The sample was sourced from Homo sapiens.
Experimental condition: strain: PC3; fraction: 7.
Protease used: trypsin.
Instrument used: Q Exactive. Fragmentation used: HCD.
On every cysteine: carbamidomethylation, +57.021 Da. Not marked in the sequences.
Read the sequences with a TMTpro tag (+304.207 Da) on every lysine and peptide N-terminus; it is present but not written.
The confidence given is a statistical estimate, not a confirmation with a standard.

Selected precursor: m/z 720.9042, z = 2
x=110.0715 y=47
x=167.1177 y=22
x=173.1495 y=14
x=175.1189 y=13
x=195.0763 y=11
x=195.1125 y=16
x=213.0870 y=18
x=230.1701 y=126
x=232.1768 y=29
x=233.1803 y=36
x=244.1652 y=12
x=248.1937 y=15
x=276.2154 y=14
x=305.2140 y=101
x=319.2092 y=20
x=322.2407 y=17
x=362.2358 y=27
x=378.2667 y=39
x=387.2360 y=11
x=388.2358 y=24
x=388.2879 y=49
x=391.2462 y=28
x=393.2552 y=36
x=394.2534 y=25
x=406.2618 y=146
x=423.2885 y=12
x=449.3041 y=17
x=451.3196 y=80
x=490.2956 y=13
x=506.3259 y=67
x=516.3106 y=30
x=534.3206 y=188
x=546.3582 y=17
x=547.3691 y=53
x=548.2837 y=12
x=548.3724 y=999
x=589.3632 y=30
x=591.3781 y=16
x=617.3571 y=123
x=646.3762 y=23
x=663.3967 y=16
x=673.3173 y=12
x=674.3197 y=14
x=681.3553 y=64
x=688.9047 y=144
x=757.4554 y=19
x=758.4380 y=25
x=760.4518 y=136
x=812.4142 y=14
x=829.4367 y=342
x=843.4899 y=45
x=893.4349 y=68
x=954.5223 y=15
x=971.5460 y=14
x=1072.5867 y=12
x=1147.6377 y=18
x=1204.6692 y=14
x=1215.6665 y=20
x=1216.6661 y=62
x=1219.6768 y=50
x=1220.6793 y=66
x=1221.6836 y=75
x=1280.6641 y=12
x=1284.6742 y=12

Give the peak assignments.
451.3196: y1+, 548.3724: y2+, 663.3967: y3+, 760.4518: y4+, 406.2618: b1+, 534.3206: b2+, 681.3553: b3+, 893.4349: b5+, 646.3762: y3-NH3+, 843.4899: y5-CH4SO+, 971.5460: y6-CH4SO+, 516.3106: b2-H2O+, 617.3571: b3-CH4SO+, 829.4367: b5-CH4SO+, 378.2667: a1+, 506.3259: a2+, 688.9047: precursor-CH4SO++, 213.0870: internal PD, 305.2140: whole tag

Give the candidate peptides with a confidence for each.
TQM[+15.9949]PDPK
P(correct): 99%